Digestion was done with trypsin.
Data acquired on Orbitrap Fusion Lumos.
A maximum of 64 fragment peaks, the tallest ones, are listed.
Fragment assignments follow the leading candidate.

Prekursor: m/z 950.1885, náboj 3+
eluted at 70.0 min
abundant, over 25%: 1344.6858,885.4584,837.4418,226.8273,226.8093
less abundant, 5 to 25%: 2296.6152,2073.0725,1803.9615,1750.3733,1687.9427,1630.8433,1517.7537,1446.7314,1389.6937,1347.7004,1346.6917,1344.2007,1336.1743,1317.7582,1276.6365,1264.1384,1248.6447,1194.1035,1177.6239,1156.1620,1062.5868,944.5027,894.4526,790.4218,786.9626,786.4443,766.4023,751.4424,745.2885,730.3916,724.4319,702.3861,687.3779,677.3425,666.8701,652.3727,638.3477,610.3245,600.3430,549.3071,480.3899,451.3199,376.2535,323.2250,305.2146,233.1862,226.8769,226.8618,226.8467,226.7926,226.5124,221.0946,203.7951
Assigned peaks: 885.4584 -> y8; 1317.7582 -> y9 +K[TMTpro]; 751.4424 -> y11++ +AI; 786.9626 -> y12++ +A; 1687.9427 -> y13 +D; 376.2535 -> b1 +[TMTpro]-A; 677.3425 -> b4 +GDQ[Deamidated]; 790.4218 -> b5 +I; 1276.6365 -> b10; 944.5027 -> p-NH3+++; 305.2146 -> cleaved tag
Best match: [TMTpro]-AGDQ[Deamidated]IQSGVDAAIK[TMTpro]PGNTLPMR (85%)
Mods: a TMTpro tag on the N-terminus, deamidation on Q4 and a TMTpro tag on K14
Calculated mass: 2847.5410 Da
Mass error: +0.9 ppm
Share of listed intensity explained: 16%
Order not fixed by the main ion series: G2-Q4, Q6-V9, A12-I13, P15-R22